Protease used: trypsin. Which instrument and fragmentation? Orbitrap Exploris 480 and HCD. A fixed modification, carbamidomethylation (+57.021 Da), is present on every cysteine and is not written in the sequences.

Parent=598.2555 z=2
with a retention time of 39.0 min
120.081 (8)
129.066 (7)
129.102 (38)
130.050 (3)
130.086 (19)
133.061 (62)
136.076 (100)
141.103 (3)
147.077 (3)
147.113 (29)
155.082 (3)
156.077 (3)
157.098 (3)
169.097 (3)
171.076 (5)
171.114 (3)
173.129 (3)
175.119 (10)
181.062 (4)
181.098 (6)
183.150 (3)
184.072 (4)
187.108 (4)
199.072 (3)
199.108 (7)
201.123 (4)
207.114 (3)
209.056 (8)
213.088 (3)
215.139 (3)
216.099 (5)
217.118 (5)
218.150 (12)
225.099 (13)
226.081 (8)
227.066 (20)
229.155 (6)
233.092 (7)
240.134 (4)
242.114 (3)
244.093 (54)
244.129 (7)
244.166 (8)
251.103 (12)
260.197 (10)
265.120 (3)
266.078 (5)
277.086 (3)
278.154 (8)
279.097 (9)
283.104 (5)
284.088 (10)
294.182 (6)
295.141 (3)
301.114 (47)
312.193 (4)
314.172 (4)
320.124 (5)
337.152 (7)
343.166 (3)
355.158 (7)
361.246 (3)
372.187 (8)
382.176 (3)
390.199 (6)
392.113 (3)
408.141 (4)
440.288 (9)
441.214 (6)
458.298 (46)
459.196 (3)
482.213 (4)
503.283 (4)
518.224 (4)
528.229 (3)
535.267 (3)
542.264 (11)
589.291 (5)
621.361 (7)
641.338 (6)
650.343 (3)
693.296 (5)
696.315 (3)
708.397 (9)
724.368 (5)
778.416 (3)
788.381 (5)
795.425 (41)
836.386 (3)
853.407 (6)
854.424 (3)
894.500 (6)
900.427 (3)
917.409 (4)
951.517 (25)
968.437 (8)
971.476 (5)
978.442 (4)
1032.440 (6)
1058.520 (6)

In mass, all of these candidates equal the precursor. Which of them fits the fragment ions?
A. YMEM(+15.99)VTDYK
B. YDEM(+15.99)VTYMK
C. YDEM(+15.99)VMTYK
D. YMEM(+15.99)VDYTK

YDEM(+15.99)VTYMK, candidate B.

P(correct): 0.99
Peak labels:
y1	147.11
y2	278.15
y3	441.21
y4	542.26
y5	641.34
y6	788.38
y7	917.41
y8	1032.44
b2	279.10
b3	408.14
y1-H2O	129.10
y1-NH3	130.09
y6-CH4SO	724.37
y7-CH4SO	853.41
y8-CH4SO	968.44
a2	251.10
internal-DEM(+15.99)	392.11
imm(Y)	136.08
Likely also present: DQGVSSYPTIK (2+), giving b2 244.09, y2 260.20, b3 301.11, y3 361.25, y4 458.30, y5 621.36, y6 708.40, y7 795.43, y9 951.52